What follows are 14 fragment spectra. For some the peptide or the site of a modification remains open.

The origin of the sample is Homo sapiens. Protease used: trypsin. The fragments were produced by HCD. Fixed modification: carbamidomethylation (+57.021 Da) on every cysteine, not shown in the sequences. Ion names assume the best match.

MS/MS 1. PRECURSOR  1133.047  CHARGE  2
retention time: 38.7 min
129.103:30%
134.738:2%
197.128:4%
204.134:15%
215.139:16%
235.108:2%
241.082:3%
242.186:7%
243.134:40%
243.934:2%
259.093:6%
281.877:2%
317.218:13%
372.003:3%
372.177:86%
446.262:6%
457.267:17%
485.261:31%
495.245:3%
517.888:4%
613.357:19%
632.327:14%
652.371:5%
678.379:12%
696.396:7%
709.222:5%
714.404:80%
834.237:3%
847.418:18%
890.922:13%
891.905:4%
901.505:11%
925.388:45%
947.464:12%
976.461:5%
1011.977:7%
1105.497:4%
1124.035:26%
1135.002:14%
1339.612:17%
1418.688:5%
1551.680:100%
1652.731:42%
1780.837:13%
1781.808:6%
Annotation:
y2+ +GK	204.134
y3+ +I	317.218
y4+ +E	446.262
y6+ +GE	632.327
y8+ +SQ	847.418
y9+ +E	976.461
y10+ +E	1105.497
y12+ +SF	1339.612
y14+ +PD	1551.680
y15+ +T	1652.731
y16+ +K	1780.837
y16++	890.922
y17++ +I	947.464
y18++ +E	1011.977
b2+ +IE	243.134
b3+ +E	372.177
b4+ +I	485.261
b5+ +K	613.357
b6+ +T	714.404
b12+	1418.688
y1-H2O+	129.103
b6-H2O+	696.396
a2+	215.139
a4+	457.267
p-H2O++	1124.035
int SF	235.108
int EE-H2O	241.082
int IK	242.186
int EE	259.093
Proposed sequence: IEEIKTPDSFEESQGEEIGK
Assignment confidence: firm, 99%
Backbone bonds with an ion: 13 of 19 | From protein: F-actin-uncapping protein LRRC16A (CARMIL1, Q5VZK9)

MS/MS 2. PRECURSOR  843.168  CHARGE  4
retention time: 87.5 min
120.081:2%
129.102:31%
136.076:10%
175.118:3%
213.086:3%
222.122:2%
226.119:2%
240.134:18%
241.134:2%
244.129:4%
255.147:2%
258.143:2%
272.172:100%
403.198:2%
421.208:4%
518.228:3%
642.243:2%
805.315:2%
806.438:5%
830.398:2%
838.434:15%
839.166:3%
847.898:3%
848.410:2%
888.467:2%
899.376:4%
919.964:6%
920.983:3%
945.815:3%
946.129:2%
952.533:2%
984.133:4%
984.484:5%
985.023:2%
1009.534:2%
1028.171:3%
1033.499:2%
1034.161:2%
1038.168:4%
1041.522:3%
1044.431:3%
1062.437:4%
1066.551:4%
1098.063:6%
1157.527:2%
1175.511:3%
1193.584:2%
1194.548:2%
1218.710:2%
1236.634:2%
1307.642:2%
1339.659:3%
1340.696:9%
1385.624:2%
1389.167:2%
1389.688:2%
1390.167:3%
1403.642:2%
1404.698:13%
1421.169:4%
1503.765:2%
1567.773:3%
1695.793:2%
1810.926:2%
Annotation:
y1+ +R	175.118
y2+ +P	272.172
y14++	838.434
y15++ +Y	919.964
y17++ +DK	1041.522
y18++ +L	1098.063
y25+++	1038.168
b2+ +EK	258.143
b3+ +Y	421.208
b7+	899.376
b8+ +Y	1062.437
b9+ +I	1175.511
b11+ +LD	1403.642
b13++ +KY	847.898
b25+++	1033.499
y2-NH3+	255.147
y14-CH4SO++	806.438
b2-H2O+	240.134
b3-H2O+	403.198
b4-H2O+	518.228
b8-H2O+	1044.431
b9-H2O+	1157.527
b11-H2O+	1385.624
int PD	213.086
int DK	244.129
immonium F	120.081
immonium Y	136.076
Proposed sequence: EKYDTDFYILDKYPLAVRPFYTM[Oxidation]PDPR
Assignment confidence: good, 90%
Backbone bonds with an ion: 11 of 26 | From protein: Aspartate--tRNA ligase, cytoplasmic (DARS1, P14868)

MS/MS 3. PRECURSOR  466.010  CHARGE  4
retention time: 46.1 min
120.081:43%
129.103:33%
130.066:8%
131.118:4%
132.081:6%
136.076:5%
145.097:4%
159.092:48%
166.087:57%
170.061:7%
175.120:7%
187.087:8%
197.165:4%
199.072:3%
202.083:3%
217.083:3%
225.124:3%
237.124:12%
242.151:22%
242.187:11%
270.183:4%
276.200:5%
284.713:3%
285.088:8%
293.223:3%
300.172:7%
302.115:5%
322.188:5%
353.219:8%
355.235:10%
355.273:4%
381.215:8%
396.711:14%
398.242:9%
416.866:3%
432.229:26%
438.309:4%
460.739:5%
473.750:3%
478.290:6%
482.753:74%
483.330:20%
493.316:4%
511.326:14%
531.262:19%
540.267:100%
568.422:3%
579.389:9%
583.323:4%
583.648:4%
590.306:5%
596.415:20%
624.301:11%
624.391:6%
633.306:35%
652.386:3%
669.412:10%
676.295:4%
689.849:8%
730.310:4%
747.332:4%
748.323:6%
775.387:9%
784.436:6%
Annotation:
y1+ +R	175.120
y2+ +F	322.188
y3+ +R	478.290
y6++ +GQE	396.711
y7++ +A	432.229
y8++ +T	482.753
y9++ +D	540.267
y10++ +W	633.306
y11++ +I	689.849
b2+ +IK	242.187
b3+ +L	355.273
b4+ +Q	483.330
b5+ +I	596.415
y4-NH3+	590.306
y6-NH3+	775.387
y8-H2O++	473.750
y9-H2O++	531.262
y10-H2O++	624.301
b5-NH3+	579.389
a5+	568.422
int DT-H2O	199.072
int DT	217.083
int LQ	242.151
int IW	300.172
int WD	302.115
int LQI	355.235
immonium F	120.081
immonium W	159.092
Proposed sequence: IKLQIWDTAGQERFR
Assignment confidence: speculative, 35%
Alternatives: IKIQLWDTAGQERFR (speculative, 30%); IKLQLWDTAGQERFR (speculative, 30%)

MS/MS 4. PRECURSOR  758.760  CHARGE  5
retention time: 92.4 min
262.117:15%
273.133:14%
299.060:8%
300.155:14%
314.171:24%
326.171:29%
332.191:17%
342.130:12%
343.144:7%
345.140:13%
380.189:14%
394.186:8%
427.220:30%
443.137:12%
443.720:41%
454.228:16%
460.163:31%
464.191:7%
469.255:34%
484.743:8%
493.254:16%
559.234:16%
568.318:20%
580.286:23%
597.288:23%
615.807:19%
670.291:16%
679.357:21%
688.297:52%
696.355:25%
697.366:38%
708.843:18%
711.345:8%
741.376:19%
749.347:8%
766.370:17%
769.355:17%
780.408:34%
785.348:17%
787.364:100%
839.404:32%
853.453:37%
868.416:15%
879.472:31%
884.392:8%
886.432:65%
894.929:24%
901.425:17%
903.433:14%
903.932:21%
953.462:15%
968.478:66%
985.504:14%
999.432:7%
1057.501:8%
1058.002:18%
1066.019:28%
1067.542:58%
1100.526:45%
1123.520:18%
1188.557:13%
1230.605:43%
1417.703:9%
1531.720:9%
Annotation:
y3+ +NAK	332.191
y4+ +H	469.255
y5+ +V	568.318
y6+ +E	697.366
y8+ +GV	853.453
y9+ +D	968.478
y9++	484.743
y10+ +V	1067.542
y11+ +Y	1230.605
y11++	615.807
y12++ +W	708.843
y14++ +FN	839.404
y15++ +Q	903.433
y18++ +PEV	1066.019
y19++ +D	1123.520
y19+++	749.347
b4+	427.220
b6+ +TC	688.297
b7+ +V	787.364
b8+ +V	886.432
b9+ +V	985.504
b10+ +D	1100.526
y6-H2O+	679.357
y15-NH3++	894.929
y18-NH3++	1057.501
b6-H2O+	670.291
b7-H2O+	769.355
b8-H2O+	868.416
a3+	300.155
int FN	262.117
int VVD	314.171
int PEV	326.171
int EDP	342.130
int SQE	345.140
int PEVQ	454.228
int NWY	464.191
y15++ isotope	903.932
y18-NH3++ isotope	1058.002
Proposed sequence: TPEVTCVVVDVSQEDPEVQFNWYVDGVEVHNAK as its M+1 isotope
Assignment confidence: fair, 80%
Alternatives: TPEVTCVVVDVSQ[Deamidated]EDPEVQFNWYVDGVEVHNAK (speculative, 5%)
From protein: Immunoglobulin heavy constant gamma 4 (IGHG4, P01861)

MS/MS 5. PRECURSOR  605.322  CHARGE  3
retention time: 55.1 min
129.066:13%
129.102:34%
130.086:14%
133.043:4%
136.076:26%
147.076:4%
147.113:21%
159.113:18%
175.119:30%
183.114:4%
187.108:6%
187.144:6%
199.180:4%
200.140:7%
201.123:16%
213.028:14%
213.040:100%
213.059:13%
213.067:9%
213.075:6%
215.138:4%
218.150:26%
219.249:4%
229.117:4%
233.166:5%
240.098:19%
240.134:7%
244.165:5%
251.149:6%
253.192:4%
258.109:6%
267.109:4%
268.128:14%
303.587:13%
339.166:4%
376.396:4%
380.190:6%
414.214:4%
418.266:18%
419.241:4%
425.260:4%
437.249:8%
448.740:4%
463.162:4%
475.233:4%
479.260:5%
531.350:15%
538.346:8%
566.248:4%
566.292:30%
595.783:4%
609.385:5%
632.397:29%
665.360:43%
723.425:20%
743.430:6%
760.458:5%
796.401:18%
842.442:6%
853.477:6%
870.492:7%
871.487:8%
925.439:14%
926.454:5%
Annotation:
y1+ +K	147.113
y2+ +A	218.150
y4+ +SI	418.266
y5+ +L	531.350
y6+ +T	632.397
y7+ +Q	760.458
b2+ +SV	187.108
b4+ +LH	437.249
b5+ +E	566.292
b6+ +V	665.360
b7+ +M	796.401
b8+ +E	925.439
y1-H2O+	129.102
y1-NH3+	130.086
y2-H2O+	200.140
y2-NH3+	201.123
y7-NH3+	743.430
y8-NH3+	871.487
b4-H2O+	419.241
a2+	159.113
int LHE	380.190
int VLHE	479.260
Proposed sequence: SVLHEVMEQQTLSIAK as its M+1 isotope
Assignment confidence: good, 90%
Backbone bonds with an ion: 12 of 15 | From protein: DNA replication licensing factor MCM4 (MCM4, P33991)

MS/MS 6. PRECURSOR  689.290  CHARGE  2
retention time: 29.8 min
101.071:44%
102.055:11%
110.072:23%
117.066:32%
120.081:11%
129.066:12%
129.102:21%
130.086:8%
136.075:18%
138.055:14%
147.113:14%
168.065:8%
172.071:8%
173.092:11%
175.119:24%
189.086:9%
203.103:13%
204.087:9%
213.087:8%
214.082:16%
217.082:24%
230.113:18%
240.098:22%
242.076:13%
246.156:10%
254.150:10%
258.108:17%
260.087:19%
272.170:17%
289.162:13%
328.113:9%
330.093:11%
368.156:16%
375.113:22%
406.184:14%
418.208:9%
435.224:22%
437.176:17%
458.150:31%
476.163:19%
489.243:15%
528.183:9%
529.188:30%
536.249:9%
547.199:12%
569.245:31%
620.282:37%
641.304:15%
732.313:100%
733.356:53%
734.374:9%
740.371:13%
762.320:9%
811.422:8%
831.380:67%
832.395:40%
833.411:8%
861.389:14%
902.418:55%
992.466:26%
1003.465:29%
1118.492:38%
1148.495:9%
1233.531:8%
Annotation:
y1+ +R	175.119
y2+ +A	246.156
y3+ +C	406.184
y4+ +Y	569.245
y5+ +Y	732.313
y6+ +V	831.380
y7+ +A	902.418
y8+ +T	1003.465
y9+ +D	1118.492
b2+ +[Carbamyl]-SE	260.087
b3+ +D	375.113
b4+ +T	476.163
b5+ +A	547.199
b2-H2O+	242.076
b4-H2O+	458.150
b5-H2O+	529.188
int TA	173.092
int DT-CO	189.086
int DT	217.082
int TAVY	435.224
immonium E	102.055
immonium Y	136.075
Proposed sequence: [Carbamyl]-SEDTAVYYCAR
Assignment confidence: firm, 99%
Backbone bonds with an ion: 9 of 10

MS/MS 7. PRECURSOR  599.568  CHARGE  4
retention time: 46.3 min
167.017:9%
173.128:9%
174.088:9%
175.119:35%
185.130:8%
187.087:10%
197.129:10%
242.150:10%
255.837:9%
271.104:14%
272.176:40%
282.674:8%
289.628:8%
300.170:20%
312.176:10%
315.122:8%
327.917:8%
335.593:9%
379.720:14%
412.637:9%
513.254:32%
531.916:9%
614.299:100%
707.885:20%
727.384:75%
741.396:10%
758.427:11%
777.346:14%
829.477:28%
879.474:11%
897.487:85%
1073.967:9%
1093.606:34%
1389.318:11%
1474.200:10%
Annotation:
y1+ +R	175.119
y2+ +H	312.176
y4+ +SN	513.254
y5+ +T	614.299
y6+ +L	727.384
y8+ +GI	897.487
y10+ +PV	1093.606
b2+ +IW	300.170
y8-H2O+	879.474
a2+	272.176
int PV	197.129
int LQ	242.150
Proposed sequence: IWNSSLQTNKEPVGILTSNHR as its M+1 isotope
Assignment confidence: good, 85%
Backbone bonds with an ion: 8 of 20 | From protein: Carnitine O-acetyltransferase (CRAT, P43155)

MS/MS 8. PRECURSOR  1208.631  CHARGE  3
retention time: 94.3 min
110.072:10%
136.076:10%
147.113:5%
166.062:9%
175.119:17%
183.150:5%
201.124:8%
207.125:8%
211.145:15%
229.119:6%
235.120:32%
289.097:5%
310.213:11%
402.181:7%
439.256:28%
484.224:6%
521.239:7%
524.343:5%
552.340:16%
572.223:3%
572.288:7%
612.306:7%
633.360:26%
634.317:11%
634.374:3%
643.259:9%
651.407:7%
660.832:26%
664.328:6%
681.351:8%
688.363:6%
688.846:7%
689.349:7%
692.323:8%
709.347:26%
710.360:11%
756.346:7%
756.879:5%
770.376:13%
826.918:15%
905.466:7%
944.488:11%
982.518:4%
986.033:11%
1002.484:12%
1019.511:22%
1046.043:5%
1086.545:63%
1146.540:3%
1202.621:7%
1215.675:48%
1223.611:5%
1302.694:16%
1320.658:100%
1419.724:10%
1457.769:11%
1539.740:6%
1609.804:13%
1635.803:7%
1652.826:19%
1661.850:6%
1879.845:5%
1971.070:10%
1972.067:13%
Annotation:
y1+ +R	175.119
y6+	688.363
y10+	1086.545
y11+ +H	1223.611
y11++	612.306
y12+ +P	1320.658
y12++	660.832
y13+ +V	1419.724
y13++	710.360
y15+ +EL	1661.850
y18+ +PLV	1971.070
y18++	986.033
y23++	1302.694
y26++ +PVN	1457.769
b2+ +QC	289.097
b3+ +I	402.181
b5+ +VA	572.288
b6+ +H	709.347
b8+ +PV	905.466
b9+ +N	1019.511
b12++ +PPY	688.846
b13+ +Y	1539.740
b13++	770.376
b14+ +I	1652.826
b14++	826.918
b18++	1046.043
b4-NH3+	484.224
b6-NH3+	692.323
b9-NH3+	1002.484
b14-NH3+	1635.803
a6+	681.351
p-NH3+++	1202.621
int IP-CO	183.150
int TV	201.124
int HP-CO	207.125
int IP	211.145
int VE	229.119
int HP	235.120
int PLV	310.213
int PLVE	439.256
int PPYY	521.239
int PLVEL	552.340
int PLVELV	651.407
immonium H	110.072
immonium Y	136.076
b12++ isotope	689.349
y18+ isotope	1972.067
Proposed sequence: QCIVAHPVNPPYYIPLVELVPHPETAPTTVDR as its M+1 isotope
Assignment confidence: good, 90%
Backbone bonds with an ion: 17 of 31 | From protein: Lambda-crystallin homolog (CRYL1, Q9Y2S2)

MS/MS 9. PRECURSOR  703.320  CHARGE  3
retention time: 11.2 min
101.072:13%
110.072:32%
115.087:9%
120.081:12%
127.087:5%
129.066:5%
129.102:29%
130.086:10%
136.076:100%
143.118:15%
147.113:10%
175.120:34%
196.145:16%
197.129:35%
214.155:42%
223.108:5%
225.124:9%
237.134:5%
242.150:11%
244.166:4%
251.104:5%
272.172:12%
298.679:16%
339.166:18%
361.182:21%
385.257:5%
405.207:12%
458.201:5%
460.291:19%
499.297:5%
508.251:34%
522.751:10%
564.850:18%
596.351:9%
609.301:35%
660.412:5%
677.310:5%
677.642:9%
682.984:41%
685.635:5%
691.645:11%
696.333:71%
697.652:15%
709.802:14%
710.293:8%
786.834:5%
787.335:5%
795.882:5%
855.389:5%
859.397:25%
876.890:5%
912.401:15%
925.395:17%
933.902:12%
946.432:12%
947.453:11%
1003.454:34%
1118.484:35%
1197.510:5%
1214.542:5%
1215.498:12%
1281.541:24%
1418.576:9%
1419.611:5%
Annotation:
y1+ +R	175.120
y3+ +GE	361.182
y4+ +F	508.251
y5+ +T	609.301
y6+ +S	696.333
y7+ +Y	859.397
y8+ +S	946.432
y9+ +G	1003.454
y10+ +D	1118.484
y11+ +Y	1281.541
y12+ +H	1418.576
y12++	709.802
y14++ +YK[Carbamyl]	876.890
y15++ +N	933.902
b2+ +QL	242.150
y13-NH3++	786.834
y15-NH3++	925.395
b2-NH3+	225.124
b3-NH3+	339.166
b6-H2O++	405.207
a1+	101.072
a2+	214.155
p-NH3+++	697.652
int SY-CO	223.108
int SY	251.104
immonium H	110.072
immonium F	120.081
immonium Y	136.076
y13-NH3++ isotope	787.335
Proposed sequence: QLNYK[Carbamyl]HYDGSYSTFGER
Assignment confidence: good, 85%
Alternatives: [Carbamyl]-QLNYKHYDGSYSTFGER (speculative, 10%)
Backbone bonds with an ion: 13 of 16 | From protein: Alpha-2-macroglobulin (A2M, P01023)

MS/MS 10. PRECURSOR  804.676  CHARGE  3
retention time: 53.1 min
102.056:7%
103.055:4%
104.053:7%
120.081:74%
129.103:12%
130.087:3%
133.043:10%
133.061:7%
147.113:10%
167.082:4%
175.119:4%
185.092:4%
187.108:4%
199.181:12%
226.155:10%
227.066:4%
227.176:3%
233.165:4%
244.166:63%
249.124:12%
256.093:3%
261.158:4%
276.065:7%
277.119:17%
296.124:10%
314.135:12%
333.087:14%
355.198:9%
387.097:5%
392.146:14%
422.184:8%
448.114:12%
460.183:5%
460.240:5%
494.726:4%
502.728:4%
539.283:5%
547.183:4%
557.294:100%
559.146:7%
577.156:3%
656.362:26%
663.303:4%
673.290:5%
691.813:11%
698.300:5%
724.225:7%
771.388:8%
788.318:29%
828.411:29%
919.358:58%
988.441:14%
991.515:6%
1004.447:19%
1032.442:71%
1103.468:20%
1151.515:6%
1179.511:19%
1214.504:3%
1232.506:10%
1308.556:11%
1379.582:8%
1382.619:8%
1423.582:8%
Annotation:
y1+ +K	147.113
y2+ +P	244.166
y3++ +E	187.108
y4+ +S	460.240
y5+ +P	557.294
y6+ +V	656.362
y7+ +D	771.388
y8+ +G	828.411
y9+ +C	988.441
y9++	494.726
y10+ +D	1103.468
y11+ +E	1232.506
y12+ +F	1379.582
b6+	673.290
b7+ +D	788.318
b8+ +M	919.358
b8++	460.183
b9+ +I	1032.442
b10+ +F	1179.511
b11+ +E	1308.556
b12+ +D	1423.582
y1-H2O+	129.103
y1-NH3+	130.087
y2-H2O+	226.155
y3-H2O+	355.198
y5-H2O+	539.283
y11-H2O+	1214.504
b3-H2O+	256.093
a9+	1004.447
a10+	1151.515
int PS-H2O	167.082
int PS	185.092
int IF-CO	233.165
int FE-CO	249.124
int IF	261.158
int DC	276.065
int FE	277.119
int PSE-H2O	296.124
int PSE	314.135
int DCG	333.087
int FED	392.146
int DCGD	448.114
immonium E	102.056
immonium M	104.053
immonium F	120.081
immonium C(cam)	133.043
Proposed sequence: DSAQRDDMIFEDCGDVPSEPK as its M+1 isotope
Assignment confidence: good, 90%
Backbone bonds with an ion: 15 of 20 | From protein: Sodium/potassium-transporting ATPase subunit beta-1 (ATP1B1, P05026)

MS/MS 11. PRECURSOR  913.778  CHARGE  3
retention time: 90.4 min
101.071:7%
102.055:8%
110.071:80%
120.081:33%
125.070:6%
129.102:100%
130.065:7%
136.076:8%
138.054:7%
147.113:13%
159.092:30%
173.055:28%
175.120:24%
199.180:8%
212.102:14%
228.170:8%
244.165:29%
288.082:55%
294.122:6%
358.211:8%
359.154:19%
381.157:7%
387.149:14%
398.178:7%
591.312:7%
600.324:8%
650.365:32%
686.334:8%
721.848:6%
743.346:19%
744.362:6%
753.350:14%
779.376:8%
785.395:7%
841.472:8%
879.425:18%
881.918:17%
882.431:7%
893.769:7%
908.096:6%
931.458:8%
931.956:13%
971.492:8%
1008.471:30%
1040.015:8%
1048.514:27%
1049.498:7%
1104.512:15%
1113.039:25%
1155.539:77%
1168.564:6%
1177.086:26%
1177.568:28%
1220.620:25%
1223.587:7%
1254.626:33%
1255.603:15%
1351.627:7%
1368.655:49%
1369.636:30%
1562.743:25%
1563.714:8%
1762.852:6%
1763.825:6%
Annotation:
y1+ +R	175.120
y5+	650.365
y7+ +ND	879.425
y8+ +E	1008.471
y9+ +F	1155.539
y10+ +V	1254.626
y11+ +N	1368.655
y12++ +H	753.350
y13+ +G	1562.743
y15+ +SL	1762.852
y15++	881.918
y16++ +V	931.458
y18++ +SF	1048.514
y19++ +E	1113.039
y20++ +K	1177.086
b1+ +[Carbamyl]-E	173.055
b2+ +D	288.082
b3+ +V	387.149
b10+	1177.568
b12++ +GH	686.334
b13++ +N	743.346
y11-NH3+	1351.627
y12-H2O++	744.362
y18-NH3++	1040.015
y19-NH3++	1104.512
y20-NH3++	1168.564
a3+	359.154
p-NH3+++	908.096
int VK	228.170
immonium Q	101.071
immonium E	102.055
immonium H	110.071
immonium F	120.081
y16++ isotope	931.956
Proposed sequence: [Carbamyl]-EDVKESFVSLGHNVFENDSFLQR
Assignment confidence: good, 90%
Backbone bonds with an ion: 16 of 22 | From protein: UDP-glucuronosyltransferase 1A1 (UGT1A1, P22309)

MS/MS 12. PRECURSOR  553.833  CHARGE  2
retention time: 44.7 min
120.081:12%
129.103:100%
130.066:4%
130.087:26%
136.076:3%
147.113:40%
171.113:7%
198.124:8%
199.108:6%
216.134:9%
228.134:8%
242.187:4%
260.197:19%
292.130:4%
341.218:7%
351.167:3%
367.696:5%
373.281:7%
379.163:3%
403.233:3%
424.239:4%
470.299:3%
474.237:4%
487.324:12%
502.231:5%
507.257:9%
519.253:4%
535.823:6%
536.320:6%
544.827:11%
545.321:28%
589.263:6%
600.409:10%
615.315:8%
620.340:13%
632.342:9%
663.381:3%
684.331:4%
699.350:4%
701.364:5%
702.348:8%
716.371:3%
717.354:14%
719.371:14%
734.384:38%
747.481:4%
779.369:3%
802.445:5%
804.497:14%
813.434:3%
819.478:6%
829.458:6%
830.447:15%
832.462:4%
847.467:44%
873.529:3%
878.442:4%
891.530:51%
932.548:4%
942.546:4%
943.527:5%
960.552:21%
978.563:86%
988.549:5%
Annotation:
y1+ +K	147.113
y2+ +I	260.197
y3+ +L	373.281
y4+ +N	487.324
y5+ +L	600.409
y6+ +F	747.481
y7+ +G	804.497
y8+ +S	891.530
y9+ +S	978.563
b2+ +KS	216.134
b5+ +SGF	507.257
b6+ +L	620.340
b7+ +N	734.384
b7++	367.696
b8+ +L	847.467
b8++	424.239
b9+ +I	960.552
y1-H2O+	129.103
y1-NH3+	130.087
y2-H2O+	242.187
y4-NH3+	470.299
b2-H2O+	198.124
b2-NH3+	199.108
b7-H2O+	716.371
b7-NH3+	717.354
b8-H2O+	829.458
b8-NH3+	830.447
b9-H2O+	942.546
b9-NH3+	943.527
a8+	819.478
p-H2O++	544.827
p-NH3++	545.321
int LN	228.134
int SGF	292.130
int LNL	341.218
int SSGF	379.163
immonium F	120.081
Proposed sequence: KSSGFLNLIK
Assignment confidence: firm, 99%
Backbone bonds with an ion: 9 of 9 | From protein: F-actin-uncapping protein LRRC16A (CARMIL1, Q5VZK9)

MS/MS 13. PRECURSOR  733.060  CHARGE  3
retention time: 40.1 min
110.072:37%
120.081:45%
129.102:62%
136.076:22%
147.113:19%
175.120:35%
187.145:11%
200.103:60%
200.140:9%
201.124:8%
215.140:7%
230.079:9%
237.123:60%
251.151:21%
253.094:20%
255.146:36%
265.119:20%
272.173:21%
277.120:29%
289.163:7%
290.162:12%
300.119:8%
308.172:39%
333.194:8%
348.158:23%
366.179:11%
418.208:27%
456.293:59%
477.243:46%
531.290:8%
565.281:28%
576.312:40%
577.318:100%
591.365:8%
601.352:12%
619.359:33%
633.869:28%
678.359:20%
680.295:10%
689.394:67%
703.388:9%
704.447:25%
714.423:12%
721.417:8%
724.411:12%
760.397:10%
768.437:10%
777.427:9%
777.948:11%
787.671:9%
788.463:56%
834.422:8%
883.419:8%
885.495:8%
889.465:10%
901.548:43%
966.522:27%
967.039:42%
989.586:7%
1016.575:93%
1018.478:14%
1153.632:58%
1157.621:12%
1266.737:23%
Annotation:
y1+ +R	175.120
y5+	477.243
y6+ +V	576.312
y7+ +L	689.394
y8+ +V	788.463
y9+ +I	901.548
y10+ +D	1016.575
y11+ +H	1153.632
y11++	577.318
y12+ +I	1266.737
y12++	633.869
b2+ +[Carbamyl]-DA	230.079
int IHD	366.179
immonium H	110.072
Proposed sequence: [Carbamyl]-DAKMDKAKIHDIVLVGGSTR
Assignment confidence: good, 90%
Backbone bonds with an ion: 10 of 19 | From protein: Heat shock 70 kDa protein 1-like (HSPA1L, P34931)

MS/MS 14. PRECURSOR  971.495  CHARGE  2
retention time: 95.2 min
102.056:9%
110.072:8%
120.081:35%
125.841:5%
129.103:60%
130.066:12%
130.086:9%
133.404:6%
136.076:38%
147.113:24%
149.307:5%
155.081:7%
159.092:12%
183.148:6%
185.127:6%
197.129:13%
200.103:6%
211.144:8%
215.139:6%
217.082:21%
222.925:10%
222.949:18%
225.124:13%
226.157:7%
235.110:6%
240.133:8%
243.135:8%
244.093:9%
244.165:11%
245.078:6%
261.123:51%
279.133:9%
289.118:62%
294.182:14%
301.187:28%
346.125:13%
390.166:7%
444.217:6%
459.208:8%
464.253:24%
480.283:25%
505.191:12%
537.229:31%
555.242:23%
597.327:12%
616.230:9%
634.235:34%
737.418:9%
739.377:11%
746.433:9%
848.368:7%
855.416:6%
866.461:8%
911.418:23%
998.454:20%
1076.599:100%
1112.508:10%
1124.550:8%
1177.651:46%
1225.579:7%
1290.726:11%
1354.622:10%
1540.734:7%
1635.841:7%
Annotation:
y1+ +K	147.113
y2+ +F	294.182
y4+ +SV	480.283
y7+ +SAV	737.418
y8+ +E	866.461
y10+ +PI	1076.599
y11+ +T	1177.651
y12+ +L	1290.726
y15+ +TDE	1635.841
y1-H2O+	129.103
y1-NH3+	130.086
b2-H2O+	289.118
b3-H2O+	390.166
b4-H2O+	505.191
b5-H2O+	634.235
b7-H2O+	848.368
a2+	279.133
int PI-CO	183.148
int LT-H2O	197.129
int PI	211.144
int LT	215.139
int TD	217.082
int EL-H2O	225.124
int EL	243.135
int DE	245.078
int TDE	346.125
int TDEL	459.208
int PIESAV	597.327
immonium E	102.056
immonium F	120.081
immonium Y	136.076
Proposed sequence: [Acetyl]-TYTDELTPIESAVSVFK
Assignment confidence: good, 90%
Backbone bonds with an ion: 9 of 16 | From protein: NADH dehydrogenase [ubiquinone] iron-sulfur protein 3, mitochondrial (NDUFS3, O75489)